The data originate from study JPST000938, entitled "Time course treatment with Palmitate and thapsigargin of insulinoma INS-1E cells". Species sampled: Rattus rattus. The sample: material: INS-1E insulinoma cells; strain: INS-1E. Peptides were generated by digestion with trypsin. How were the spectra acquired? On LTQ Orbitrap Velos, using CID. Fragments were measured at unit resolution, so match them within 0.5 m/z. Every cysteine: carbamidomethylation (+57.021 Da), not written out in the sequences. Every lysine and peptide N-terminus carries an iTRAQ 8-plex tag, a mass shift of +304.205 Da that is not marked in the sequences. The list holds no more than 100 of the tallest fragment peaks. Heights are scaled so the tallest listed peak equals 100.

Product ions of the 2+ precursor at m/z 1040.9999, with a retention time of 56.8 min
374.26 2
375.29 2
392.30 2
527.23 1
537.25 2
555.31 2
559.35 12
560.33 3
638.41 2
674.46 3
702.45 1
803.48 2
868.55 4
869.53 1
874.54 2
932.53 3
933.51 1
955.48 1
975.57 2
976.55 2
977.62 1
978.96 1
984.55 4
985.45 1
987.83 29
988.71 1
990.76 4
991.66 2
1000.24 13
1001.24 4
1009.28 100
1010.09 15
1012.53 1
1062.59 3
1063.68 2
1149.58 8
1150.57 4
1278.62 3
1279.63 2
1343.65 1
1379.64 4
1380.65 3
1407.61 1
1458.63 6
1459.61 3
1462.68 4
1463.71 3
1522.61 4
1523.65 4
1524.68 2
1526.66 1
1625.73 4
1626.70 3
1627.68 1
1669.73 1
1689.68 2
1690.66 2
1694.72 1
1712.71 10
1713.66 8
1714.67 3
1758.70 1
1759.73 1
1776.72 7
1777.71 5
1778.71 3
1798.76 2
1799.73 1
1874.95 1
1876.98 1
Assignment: SYM[Oxidation]TESSTAEDALSIR (0.90)
Modifications: oxidation on M3
Molecular formula: C79[13C]7H141N22[15N]O34S
Monoisotopic mass: 2079.9937 Da
Mass error: -4.1 ppm
Share of listed intensity explained: 18%
Backbone bonds with an ion: 6 of 15
Protein match: NHS like 3 (Nhsl3, A0A8I6B5N9)
Residues: 169-184
Neutral mass: 2079.985 Da
Order taken from the database: M3-E5, T8-D11, A12-R16
Ions assigned: 559.35 (y5), 975.57 (y9), 1062.59 (y10), 1149.58 (y11), 392.30 (b1), 555.31 (b2), 932.53 (b5), 1522.61 (b11), 1776.72 (b14-NH3), 560.33 (y5+i), 933.51 (b5+i), 1063.68 (y10+i), 1150.57 (y11+i), 1523.65 (b11+i), 1777.71 (b14-NH3+i)